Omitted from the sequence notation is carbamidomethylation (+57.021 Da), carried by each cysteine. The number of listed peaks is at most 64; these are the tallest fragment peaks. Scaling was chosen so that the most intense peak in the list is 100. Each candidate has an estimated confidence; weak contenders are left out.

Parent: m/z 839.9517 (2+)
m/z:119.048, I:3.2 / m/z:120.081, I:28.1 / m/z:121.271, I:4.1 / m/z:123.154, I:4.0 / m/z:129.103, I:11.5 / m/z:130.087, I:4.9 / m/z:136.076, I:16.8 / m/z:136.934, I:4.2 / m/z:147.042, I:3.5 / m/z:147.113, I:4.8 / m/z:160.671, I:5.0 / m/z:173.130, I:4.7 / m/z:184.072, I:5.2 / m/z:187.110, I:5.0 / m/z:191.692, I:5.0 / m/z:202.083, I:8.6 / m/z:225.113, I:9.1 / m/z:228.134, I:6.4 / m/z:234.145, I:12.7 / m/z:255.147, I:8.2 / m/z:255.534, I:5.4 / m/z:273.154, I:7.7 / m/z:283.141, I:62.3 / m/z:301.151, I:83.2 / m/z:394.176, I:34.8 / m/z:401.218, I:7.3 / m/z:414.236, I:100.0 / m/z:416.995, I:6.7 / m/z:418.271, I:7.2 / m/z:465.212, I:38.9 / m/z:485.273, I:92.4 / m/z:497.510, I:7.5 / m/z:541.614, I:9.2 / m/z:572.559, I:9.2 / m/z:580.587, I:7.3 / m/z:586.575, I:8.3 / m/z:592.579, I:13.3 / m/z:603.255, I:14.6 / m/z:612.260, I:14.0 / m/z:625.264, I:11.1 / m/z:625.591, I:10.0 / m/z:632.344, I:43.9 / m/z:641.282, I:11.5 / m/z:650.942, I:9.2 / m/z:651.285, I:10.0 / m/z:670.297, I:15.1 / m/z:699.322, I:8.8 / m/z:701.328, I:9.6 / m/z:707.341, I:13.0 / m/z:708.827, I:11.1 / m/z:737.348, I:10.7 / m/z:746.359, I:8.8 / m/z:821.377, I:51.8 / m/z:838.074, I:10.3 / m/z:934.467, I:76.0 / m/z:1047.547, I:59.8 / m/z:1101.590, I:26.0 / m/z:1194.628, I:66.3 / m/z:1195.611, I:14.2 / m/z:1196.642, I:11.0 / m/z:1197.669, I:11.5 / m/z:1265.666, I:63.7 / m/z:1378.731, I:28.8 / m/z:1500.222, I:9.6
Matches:
1) (carb)-ASVLAFLINELACSK (very likely)
Mods: carbamylation on the N-terminus
Elemental formula: C74H123N19O23S
Calculated monoisotopic mass: 1677.8760 Da
Share of listed intensity explained: 74%
Bond coverage: 13 of 14
From protein: Bromodomain adjacent to zinc finger domain protein 2B (BAZ2B, Q9UIF8)
Protein positions: 1211-1225
Observed mass: 1677.889 Da
Annotated peaks: 414.236: b4; 485.273: b5; 301.151: b3; 934.467: y8; 1194.628: y10; 1265.666: y11; 283.141: b3-H2O; 1047.547: y9; 821.377: y7; 632.344: b6; 465.212: y4; 394.176: y3; 1378.731: y12; 120.081: imm(F); 1101.590: b10; 707.341: y6; 234.145: y2; 129.103: y1-H2O; 1197.669: b11-NH3; 202.083: b2; 273.154: a3; 228.134: int. IN; 184.072: b2-H2O; 187.110: int. SV; 130.087: y1-NH3; 147.113: y1

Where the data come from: Source species: Homo sapiens. Recorded for this sample: strain: U2OS; treatment: hydroxyurea; time: 2 h; extract: His10-SUMO-2 conjugate purification (denaturing). Peptides were produced with trypsin as the protease. Dissociation method: HCD.